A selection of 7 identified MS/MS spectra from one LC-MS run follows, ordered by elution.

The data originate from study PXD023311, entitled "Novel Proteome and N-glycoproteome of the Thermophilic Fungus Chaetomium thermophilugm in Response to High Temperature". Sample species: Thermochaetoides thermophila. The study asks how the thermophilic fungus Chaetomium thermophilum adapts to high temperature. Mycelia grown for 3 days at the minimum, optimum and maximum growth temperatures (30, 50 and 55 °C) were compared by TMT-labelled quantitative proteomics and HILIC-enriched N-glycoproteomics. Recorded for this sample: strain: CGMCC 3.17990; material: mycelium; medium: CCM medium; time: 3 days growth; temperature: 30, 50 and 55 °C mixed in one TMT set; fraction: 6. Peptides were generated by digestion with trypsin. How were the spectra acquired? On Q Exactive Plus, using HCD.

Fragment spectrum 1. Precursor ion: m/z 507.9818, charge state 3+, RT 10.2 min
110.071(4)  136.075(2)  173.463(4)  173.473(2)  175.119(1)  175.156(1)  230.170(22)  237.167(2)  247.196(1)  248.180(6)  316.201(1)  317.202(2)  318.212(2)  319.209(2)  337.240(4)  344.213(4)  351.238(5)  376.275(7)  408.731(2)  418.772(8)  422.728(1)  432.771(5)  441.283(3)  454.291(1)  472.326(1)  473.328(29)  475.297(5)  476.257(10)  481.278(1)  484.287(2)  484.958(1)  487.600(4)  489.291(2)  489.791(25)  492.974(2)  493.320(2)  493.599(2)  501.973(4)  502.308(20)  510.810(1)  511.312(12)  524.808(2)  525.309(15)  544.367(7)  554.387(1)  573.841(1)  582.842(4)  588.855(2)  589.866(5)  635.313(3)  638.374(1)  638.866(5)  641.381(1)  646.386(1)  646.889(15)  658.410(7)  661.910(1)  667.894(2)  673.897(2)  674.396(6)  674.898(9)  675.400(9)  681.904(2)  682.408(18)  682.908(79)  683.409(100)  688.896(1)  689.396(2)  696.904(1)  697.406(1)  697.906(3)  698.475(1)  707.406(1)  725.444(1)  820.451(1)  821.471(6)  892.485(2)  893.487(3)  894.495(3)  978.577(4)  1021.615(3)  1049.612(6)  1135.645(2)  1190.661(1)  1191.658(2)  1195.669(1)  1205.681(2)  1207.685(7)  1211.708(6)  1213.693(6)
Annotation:
* 376.275 = y1
* 473.328 = y2
* 237.167 = y2++
* 544.367 = y3
* 658.410 = y4
* 821.471 = y5
* 589.866 = y6++
* 344.213 = b1
* 351.238 = b2++
* 432.771 = b3++
* 978.577 = b4
* 489.791 = b4++
* 1049.612 = b5
* 525.309 = b5++
* 573.841 = b6++
* 641.381 = y4-NH3
* 481.278 = b4-NH3++
* 1021.615 = a5
* 502.308 = precursor-NH3+++
* 136.075 = immonium Y
* 230.170 = intact tag
Hits: {"(tmt)-NK(tmt)YNAPK(tmt)": 0.99}
Chemical formula: C61[13C]12H119N14[15N]3O17 | Protein's organism: Chaetomium thermophilum | Stretches of unproven order: none

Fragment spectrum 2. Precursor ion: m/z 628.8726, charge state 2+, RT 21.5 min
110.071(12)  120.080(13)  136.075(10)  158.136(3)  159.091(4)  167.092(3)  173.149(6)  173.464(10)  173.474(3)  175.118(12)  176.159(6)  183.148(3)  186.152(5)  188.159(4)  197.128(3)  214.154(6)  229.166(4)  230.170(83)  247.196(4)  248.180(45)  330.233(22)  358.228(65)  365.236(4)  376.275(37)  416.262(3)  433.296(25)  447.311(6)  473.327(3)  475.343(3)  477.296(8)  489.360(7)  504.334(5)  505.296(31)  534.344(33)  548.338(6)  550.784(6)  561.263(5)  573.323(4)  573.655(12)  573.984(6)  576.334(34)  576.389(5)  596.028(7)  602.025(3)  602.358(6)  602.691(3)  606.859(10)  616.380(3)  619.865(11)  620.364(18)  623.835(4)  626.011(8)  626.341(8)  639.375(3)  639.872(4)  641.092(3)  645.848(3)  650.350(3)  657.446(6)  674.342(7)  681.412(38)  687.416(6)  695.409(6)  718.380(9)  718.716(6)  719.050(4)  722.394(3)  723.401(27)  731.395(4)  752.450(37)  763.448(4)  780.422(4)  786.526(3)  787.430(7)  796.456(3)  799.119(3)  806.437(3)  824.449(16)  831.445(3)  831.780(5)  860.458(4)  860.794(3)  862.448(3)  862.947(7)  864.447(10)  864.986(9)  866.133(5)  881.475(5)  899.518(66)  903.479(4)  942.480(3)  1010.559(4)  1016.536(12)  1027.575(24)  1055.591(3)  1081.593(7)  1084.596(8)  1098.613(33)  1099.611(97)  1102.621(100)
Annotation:
* 376.275 = y1
* 433.296 = y2
* 534.344 = y3
* 681.412 = y4
* 752.450 = y5
* 899.518 = y6
* 358.228 = b1
* 505.296 = b2
* 576.334 = b3
* 723.401 = b4
* 824.449 = b5
* 881.475 = b6
* 806.437 = b5-H2O
* 864.447 = b6-NH3
* 330.233 = a1
* 548.338 = a3
* 695.409 = a4
* 796.456 = a5
* 619.865 = precursor-H2O++
* 620.364 = precursor-NH3++
* 120.080 = immonium F
* 230.170 = intact tag
Hits: {"(tmt)-QFAFTGK(tmt)": 0.99}
Chemical formula: C54[13C]8H95N11[15N]2O14 | Protein's organism: Chaetomium thermophilum | Stretches of unproven order: none

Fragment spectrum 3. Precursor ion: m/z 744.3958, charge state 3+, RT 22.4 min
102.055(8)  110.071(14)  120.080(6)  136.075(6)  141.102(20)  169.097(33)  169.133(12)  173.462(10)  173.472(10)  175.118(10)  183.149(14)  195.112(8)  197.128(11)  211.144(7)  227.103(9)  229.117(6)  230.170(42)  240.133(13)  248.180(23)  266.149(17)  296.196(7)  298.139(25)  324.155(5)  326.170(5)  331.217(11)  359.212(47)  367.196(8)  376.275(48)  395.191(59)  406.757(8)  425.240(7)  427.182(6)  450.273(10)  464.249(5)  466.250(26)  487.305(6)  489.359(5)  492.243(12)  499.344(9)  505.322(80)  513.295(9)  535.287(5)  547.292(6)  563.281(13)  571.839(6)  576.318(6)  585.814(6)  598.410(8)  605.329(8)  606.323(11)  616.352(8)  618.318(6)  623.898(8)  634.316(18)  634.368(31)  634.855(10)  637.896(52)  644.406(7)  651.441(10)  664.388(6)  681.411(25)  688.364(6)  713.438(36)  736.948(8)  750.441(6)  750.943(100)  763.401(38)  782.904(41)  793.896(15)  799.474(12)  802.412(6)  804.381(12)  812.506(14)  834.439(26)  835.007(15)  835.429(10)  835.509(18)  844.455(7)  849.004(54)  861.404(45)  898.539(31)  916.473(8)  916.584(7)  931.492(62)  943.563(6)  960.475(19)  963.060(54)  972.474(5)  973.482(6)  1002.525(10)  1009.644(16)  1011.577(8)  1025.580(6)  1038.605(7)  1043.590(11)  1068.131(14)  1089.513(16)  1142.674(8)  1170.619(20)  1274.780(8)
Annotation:
* 175.118 = y1
* 618.318 = y5
* 804.381 = y7
* 861.404 = y8
* 960.475 = y9
* 1089.513 = y10
* 499.344 = b3
* 598.410 = b4
* 713.438 = b5
* 812.506 = b6
* 1043.590 = b9
* 1025.580 = b9-H2O
* 102.055 = immonium E
* 230.170 = intact tag
Hits: {"(tmt)-VVAVDVSSGVEVGGEQSVER": 0.90}
Chemical formula: C91[13C]4H160N25[15N]O35 | Protein's organism: Chaetomium thermophilum | Stretches of unproven order: V1-A3, S7-G9, G14-E15, Q16-E19

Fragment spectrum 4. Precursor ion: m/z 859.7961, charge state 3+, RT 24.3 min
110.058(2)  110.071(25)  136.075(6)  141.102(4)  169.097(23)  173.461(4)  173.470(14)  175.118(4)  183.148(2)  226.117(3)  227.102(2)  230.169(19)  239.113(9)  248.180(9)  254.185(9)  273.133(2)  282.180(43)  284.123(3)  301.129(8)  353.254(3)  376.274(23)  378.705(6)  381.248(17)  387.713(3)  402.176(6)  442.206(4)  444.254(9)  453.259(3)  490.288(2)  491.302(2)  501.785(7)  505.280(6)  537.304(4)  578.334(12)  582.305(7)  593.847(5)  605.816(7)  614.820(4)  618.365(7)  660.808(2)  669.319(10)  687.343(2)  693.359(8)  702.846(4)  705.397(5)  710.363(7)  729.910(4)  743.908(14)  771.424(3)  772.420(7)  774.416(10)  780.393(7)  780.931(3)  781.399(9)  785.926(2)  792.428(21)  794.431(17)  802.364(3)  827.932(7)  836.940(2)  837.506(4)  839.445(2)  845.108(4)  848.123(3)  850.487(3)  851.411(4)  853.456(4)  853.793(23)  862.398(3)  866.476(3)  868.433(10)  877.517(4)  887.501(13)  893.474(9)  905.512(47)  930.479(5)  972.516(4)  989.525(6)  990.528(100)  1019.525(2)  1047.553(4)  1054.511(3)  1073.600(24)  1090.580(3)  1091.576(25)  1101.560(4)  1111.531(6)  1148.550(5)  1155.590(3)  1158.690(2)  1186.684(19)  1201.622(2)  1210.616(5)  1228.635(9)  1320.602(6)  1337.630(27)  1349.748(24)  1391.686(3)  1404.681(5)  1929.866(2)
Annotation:
* 376.274 = y1
* 491.302 = y2
* 578.334 = y3
* 693.359 = y4
* 780.393 = y5
* 893.474 = y6
* 990.528 = y7
* 1091.576 = y8
* 1228.635 = y9
* 614.820 = y9++
* 1391.686 = y10
* 836.940 = y13++
* 505.280 = b3
* 618.365 = b4
* 705.397 = b5
* 792.428 = b6
* 905.512 = b7
* 1073.600 = b9
* 1186.684 = b10
* 1349.748 = b11
* 743.908 = b12++
* 794.431 = b13++
* 1101.560 = b19++
* 972.516 = y7-H2O
* 1210.616 = y9-H2O
* 605.816 = y9-H2O++
* 687.343 = y10-H2O++
* 827.932 = y13-H2O++
* 774.416 = b6-H2O
* 887.501 = b7-H2O
* 877.517 = a7
* 1158.690 = a10
* 853.793 = precursor-H2O+++
* 141.102 = int(PA-CO)
* 169.097 = int(PA)
* 239.113 = int(HT)
* 273.133 = int(YH-CO)
* 282.180 = int(LPA)
* 301.129 = int(YH)
* 402.176 = int(YHT)
* 582.305 = int(PAIYH)
* 110.071 = immonium H
* 136.075 = immonium Y
* 230.169 = intact tag
Hits: {"(tmt)-SSTISSLPAIYHTPLSDSDK(tmt)": 0.99}
Chemical formula: C108[13C]8H187N25[15N]2O38 | Protein's organism: Chaetomium thermophilum | Stretches of unproven order: S1-T3, P8-A9

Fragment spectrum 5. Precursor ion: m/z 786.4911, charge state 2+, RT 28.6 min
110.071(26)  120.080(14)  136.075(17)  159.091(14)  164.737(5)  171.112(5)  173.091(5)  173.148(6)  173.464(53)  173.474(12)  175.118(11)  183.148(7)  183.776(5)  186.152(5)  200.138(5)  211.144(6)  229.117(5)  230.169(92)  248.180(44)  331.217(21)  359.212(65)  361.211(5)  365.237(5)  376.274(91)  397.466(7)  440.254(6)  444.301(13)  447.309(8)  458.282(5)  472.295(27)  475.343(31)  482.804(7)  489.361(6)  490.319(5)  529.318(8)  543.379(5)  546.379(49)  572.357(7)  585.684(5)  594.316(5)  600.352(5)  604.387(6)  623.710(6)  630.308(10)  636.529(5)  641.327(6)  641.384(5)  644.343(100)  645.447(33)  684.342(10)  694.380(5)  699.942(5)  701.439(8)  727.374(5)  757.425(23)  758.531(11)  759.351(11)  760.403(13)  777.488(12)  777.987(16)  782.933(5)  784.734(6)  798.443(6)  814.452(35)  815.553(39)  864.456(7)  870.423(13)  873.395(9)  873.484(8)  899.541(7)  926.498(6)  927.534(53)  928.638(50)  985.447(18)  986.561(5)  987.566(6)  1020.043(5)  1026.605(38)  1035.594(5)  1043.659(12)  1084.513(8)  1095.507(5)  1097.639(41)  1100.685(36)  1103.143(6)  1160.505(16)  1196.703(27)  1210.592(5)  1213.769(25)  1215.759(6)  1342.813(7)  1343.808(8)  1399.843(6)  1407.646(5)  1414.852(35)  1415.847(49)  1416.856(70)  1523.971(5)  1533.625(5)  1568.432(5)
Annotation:
* 376.274 = y1
* 475.343 = y2
* 546.379 = y3
* 645.447 = y4
* 758.531 = y5
* 815.553 = y6
* 928.638 = y7
* 1043.659 = y8
* 1100.685 = y9
* 1213.769 = y10
* 359.212 = b1
* 472.295 = b2
* 529.318 = b3
* 644.343 = b4
* 757.425 = b5
* 814.452 = b6
* 927.534 = b7
* 1026.605 = b8
* 1097.639 = b9
* 1196.703 = b10
* 331.217 = a1
* 444.301 = a2
* 899.541 = a7
* 777.488 = precursor-H2O++
* 171.112 = int(IG)
* 229.117 = int(DL)
* 230.169 = intact tag
* 777.987 = precursor-H2O++ isotope
Hits: {"(tmt)-EIGDLGLVAVK(tmt)": 0.99}
Chemical formula: C66[13C]8H128N14[15N]2O20 | Protein's organism: Chaetomium thermophilum | Stretches of unproven order: none

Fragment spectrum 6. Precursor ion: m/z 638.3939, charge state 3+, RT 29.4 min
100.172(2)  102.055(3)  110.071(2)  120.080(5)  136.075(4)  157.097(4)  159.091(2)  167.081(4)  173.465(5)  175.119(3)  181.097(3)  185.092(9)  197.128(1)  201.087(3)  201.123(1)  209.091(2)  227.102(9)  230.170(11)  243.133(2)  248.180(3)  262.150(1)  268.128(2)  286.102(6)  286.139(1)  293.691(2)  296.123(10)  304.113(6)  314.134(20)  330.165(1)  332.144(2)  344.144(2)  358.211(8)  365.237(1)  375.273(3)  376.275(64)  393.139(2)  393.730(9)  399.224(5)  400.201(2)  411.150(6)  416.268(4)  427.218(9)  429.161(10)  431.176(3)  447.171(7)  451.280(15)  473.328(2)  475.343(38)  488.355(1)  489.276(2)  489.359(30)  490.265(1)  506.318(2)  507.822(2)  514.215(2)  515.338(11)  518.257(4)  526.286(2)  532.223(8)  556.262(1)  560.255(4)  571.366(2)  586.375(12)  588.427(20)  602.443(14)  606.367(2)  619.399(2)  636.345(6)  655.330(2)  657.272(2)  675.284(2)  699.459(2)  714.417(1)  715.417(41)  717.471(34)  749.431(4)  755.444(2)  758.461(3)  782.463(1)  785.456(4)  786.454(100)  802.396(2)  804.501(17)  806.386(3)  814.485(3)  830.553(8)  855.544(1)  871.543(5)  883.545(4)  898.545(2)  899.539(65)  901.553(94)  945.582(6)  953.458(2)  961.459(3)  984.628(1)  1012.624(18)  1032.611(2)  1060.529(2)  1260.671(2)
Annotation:
* 376.275 = y1
* 475.343 = y2
* 588.427 = y3
* 717.471 = y4
* 804.501 = y5
* 901.553 = y6
* 451.280 = y6++
* 507.822 = y7++
* 416.268 = b2
* 515.338 = b3
* 586.375 = b4
* 715.417 = b5
* 786.454 = b6
* 899.539 = b7
* 1012.624 = b8
* 699.459 = y4-H2O
* 883.545 = y6-H2O
* 758.461 = a6
* 871.543 = a7
* 984.628 = a8
* 157.097 = int(PS-CO)
* 167.081 = int(PS-H2O)
* 185.092 = int(PS)
* 201.087 = int(AE)
* 243.133 = int(EI)
* 296.123 = int(PSE-H2O)
* 314.134 = int(PSE)
* 330.165 = int(SEI)
* 399.224 = int(VVAE)
* 427.218 = int(IPSE)
* 526.286 = int(PSEIV)
* 102.055 = immonium E
* 230.170 = intact tag
Hits: {"(tmt)-SVVAEAIIPSEIVK(tmt)": 0.99}
Chemical formula: C82[13C]8H155N17[15N]2O25 | Protein's organism: Chaetomium thermophilum | Stretches of unproven order: S1-V2

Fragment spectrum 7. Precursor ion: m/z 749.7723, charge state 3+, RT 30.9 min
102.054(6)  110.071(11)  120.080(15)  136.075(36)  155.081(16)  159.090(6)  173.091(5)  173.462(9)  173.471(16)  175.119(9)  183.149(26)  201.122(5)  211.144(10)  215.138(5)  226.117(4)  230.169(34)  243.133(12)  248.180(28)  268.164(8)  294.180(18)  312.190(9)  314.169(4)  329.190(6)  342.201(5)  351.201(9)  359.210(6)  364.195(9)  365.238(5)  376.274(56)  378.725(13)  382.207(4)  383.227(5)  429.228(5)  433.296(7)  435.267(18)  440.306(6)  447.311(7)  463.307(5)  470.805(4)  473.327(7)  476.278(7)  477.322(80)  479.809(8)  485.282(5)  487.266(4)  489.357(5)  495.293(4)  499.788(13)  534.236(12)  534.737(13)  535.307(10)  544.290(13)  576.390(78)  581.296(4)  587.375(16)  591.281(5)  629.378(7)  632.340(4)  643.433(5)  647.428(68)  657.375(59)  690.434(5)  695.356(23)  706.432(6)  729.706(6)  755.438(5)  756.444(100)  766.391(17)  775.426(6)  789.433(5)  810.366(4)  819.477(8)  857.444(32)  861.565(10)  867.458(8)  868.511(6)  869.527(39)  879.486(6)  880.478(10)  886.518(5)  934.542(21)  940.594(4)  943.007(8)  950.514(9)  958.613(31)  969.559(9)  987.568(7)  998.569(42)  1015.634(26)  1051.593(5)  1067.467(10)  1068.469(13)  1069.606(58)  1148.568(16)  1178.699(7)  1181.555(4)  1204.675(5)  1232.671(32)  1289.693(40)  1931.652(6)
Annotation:
* 376.274 = y1
* 477.322 = y2
* 576.390 = y3
* 647.428 = y4
* 861.565 = y6
* 958.613 = y7
* 479.809 = y7++
* 1015.634 = y8
* 1178.699 = y9
* 359.210 = b1
* 487.266 = b2
* 544.290 = b3
* 657.375 = b4
* 756.444 = b5
* 869.527 = b6
* 998.569 = b7
* 1069.606 = b8
* 1232.671 = b9
* 1289.693 = b10
* 940.594 = y7-H2O
* 470.805 = y7-H2O++
* 1051.593 = b8-H2O
* 629.378 = a4
* 1204.675 = a9
* 155.081 = int(GP)
* 173.091 = int(TA)
* 183.149 = int(PL-CO)
* 201.122 = int(VT)
* 211.144 = int(PL)
* 215.138 = int(LT)
* 243.133 = int(IE)
* 268.164 = int(GPL)
* 294.180 = int(PLT-H2O)
* 312.190 = int(PLT)
* 314.169 = int(IEA)
* 342.201 = int(VIE)
* 383.227 = int(PLTA)
* 102.054 = immonium E
* 136.075 = immonium Y
* 230.169 = intact tag
Hits: {"(tmt)-EQGIVIEAYGPLTAVTK(tmt)": 0.99}
Chemical formula: C97[13C]8H173N21[15N]2O30 | Protein's organism: Chaetomium thermophilum | Stretches of unproven order: L12-T13